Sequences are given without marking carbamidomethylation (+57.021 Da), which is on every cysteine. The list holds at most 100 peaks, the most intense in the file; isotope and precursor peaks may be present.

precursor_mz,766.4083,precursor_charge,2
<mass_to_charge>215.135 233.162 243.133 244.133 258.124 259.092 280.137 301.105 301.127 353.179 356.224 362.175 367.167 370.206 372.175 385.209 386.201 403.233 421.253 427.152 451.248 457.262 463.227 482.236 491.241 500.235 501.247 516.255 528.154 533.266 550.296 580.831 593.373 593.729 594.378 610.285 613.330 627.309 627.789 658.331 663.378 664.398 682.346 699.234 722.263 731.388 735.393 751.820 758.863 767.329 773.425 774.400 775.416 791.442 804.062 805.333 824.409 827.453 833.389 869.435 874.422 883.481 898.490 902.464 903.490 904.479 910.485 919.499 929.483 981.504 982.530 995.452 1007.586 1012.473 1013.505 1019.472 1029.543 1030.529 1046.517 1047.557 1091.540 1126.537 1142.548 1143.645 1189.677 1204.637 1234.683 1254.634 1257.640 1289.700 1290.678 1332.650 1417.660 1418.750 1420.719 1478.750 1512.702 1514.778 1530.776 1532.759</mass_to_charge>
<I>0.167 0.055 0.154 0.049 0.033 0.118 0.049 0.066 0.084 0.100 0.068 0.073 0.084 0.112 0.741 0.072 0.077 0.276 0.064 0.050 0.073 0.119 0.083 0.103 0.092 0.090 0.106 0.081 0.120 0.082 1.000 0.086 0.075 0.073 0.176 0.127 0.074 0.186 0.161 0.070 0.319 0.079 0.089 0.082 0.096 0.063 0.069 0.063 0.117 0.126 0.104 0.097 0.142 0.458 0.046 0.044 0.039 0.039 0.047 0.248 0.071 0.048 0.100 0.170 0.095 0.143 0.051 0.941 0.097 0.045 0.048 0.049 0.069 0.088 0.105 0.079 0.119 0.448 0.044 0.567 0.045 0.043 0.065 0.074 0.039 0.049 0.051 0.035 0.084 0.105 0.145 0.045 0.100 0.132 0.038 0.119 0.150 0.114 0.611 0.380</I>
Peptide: LEEIQQQIFQQK [99%]
PTMs: none | Chemical formula: C68H110N18O22 | Mass error: -1.4 ppm | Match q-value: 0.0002 | Protein match: Nesprin-2 (Syne2, Q6ZWQ0) | Residues: 1773-1784 | Organism: Mus musculus | Observed mass: 1530.802 Da | Order not fixed by the main ion series: Q11-K12
Ions assigned: a2 (215.135), b2 (243.133), b2 iso1 (244.133), internal-EE (259.092), internal-IQQ (370.206), b3 (372.175), y3-NH3 (386.201), y3 (403.233), internal-EEIQ (500.235), y4-NH3 (533.266), y4 (550.296), y9²⁺ (580.831), b5 (613.330), y5 (663.378), y6-NH3 (774.400), y6 (791.442), b7 (869.435), y7-NH3 (902.464), y7 (919.499), b8 (982.530), y8-NH3 (1030.529), y8 (1047.557), b10 (1257.640), y10 (1289.700), y11 (1418.750)

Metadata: Derived from Mus musculus. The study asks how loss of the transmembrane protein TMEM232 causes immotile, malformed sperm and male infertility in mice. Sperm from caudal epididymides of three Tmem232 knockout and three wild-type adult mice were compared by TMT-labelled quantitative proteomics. The peptides result from digestion with trypsin. MS/MS acquired on timsTOF Pro. These are deconvoluted peaks, so an ion of higher charge, the precursor included, can appear at its 1+ m/z.